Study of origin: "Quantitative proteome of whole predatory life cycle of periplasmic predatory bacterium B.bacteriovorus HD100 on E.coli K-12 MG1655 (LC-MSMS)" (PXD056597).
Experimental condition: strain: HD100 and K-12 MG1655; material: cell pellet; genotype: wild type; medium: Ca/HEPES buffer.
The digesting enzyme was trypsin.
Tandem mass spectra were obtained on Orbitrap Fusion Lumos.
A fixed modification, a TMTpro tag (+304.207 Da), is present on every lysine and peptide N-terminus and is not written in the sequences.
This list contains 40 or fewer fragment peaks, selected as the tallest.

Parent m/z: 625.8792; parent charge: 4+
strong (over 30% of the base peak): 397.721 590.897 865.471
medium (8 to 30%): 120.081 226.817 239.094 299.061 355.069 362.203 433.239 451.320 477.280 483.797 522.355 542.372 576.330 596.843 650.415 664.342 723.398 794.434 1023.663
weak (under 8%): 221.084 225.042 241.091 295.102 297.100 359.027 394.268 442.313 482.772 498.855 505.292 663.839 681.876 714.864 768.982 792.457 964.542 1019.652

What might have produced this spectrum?
AEAFAAVENIPSIKK
Estimated confidence: 0.99
Alternatives: n/a

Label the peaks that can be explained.
imm. F (120.081); y5+++ (394.268); y2++ (442.313); y1 (451.320); y3++ (498.855); b2 (505.292); y4++ (542.372); b3 (576.330); y5++ (590.897); b4 (723.398); y8++ (768.982); b5 (794.434); b6 (865.471); b7 (964.542)

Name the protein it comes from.
Ribonucleoside-diphosphate reductase subunit beta (nrdB, Q6MLM4), residues 125 to 139.

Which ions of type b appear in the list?
b2, b3, b4, b5, b6 and b7.

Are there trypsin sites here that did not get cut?
The sequence shows 1: after K14.